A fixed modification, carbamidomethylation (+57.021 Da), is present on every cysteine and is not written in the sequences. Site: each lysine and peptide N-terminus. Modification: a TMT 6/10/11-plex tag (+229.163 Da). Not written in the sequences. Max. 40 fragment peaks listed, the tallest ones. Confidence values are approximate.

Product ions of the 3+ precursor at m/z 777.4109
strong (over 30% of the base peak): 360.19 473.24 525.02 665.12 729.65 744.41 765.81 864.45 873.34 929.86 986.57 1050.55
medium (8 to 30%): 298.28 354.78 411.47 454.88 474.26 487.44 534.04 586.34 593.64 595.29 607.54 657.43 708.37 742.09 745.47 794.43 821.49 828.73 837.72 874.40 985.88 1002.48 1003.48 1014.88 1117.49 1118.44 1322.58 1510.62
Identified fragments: 360.19: y4 | 473.24: y5 +L | 586.34: y6 +I | 657.43: y7 +A | 744.41: y8 +S | 1002.48: y10 +EE | 1117.49: y11 +D | 595.29: b3 +DLH | 298.28: b3++ | 708.37: b4 +I | 354.78: b4++ | 821.49: b5 +I | 411.47: b5++ | 454.88: b6++ +S | 534.04: b8++ +TG | 607.54: b9++ +F | 665.12: b10++ +D | 729.65: b11++ +E | 837.72: b13++ +ES | 929.86: b15++ +AI | 985.88: b16++ +L | 1014.88: b17++ +G | 873.34: y9 or b14++ | 474.26: y5 M+1 | 745.47: y8 M+1 | 1118.44: y11 M+1
Suggested sequence: DLHIISTGFDEESAILGAGR
Estimated probability: 99%
PTMs: only the fixed ones
Formula: C99[13C]4H165N26[15N]O34
From protein: E3 ubiquitin-protein ligase MYCBP2 (MYCBP2, O75592)
Neutral mass: 2329.211 Da
Order not fixed by the main ion series: D1-H3, T7-G8, A18-R20

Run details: The analysed material came from Homo sapiens. Protease: trypsin. MS/MS on Orbitrap Fusion Lumos, fragmentation by CID. Expect fragment mass errors of up to 0.5 m/z.